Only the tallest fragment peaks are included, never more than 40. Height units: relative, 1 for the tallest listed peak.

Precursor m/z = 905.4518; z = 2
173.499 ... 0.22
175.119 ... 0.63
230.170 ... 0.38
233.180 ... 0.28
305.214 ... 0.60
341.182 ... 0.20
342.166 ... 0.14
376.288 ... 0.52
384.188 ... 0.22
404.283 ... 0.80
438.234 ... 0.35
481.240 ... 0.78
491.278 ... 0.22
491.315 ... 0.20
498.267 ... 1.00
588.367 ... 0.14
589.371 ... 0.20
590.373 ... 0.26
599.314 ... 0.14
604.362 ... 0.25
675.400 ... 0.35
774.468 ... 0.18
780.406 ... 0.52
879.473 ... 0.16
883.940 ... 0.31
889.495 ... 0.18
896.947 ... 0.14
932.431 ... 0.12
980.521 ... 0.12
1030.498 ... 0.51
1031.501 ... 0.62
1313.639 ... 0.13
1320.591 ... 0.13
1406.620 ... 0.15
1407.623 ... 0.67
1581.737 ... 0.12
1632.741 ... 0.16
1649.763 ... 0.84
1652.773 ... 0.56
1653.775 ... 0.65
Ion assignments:
175.12: y1+
305.21: intact tag
376.29: a1+
384.19: y3-NH3+
404.28: b1+
481.24: y4-NH3+
491.32: b2+
498.27: y4+
599.31: y5+
780.41: b5+
879.47: b6+
980.52: b7+
1030.50: y9+
1031.50: y9+ iso1
1406.62: y13+
Peptide: [+304.2071]-VSSSDVTC[+57.0215]ATPPER
Assignment confidence: 99%
PTMs: a TMTpro tag on the N-terminus and carbamidomethylation on C8
Molecular formula: C68[13C]7H125N19[15N]2O28S
Theoretical neutral mass: 1808.8899 Da
Explained intensity: 49%
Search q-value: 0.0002
From protein: Reticulon-4 receptor-like 2 (Rtn4rl2, Q80WD1)
Residues: 281-294
Order not shown by the fragments: S3-D5, C8-A9, P11-E13

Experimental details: The sample under study is from Rattus norvegicus. Recorded for this sample: material: whole brain. Digestion of the proteins employed trypsin. Instrument and fragmentation method: Orbitrap Fusion, HCD.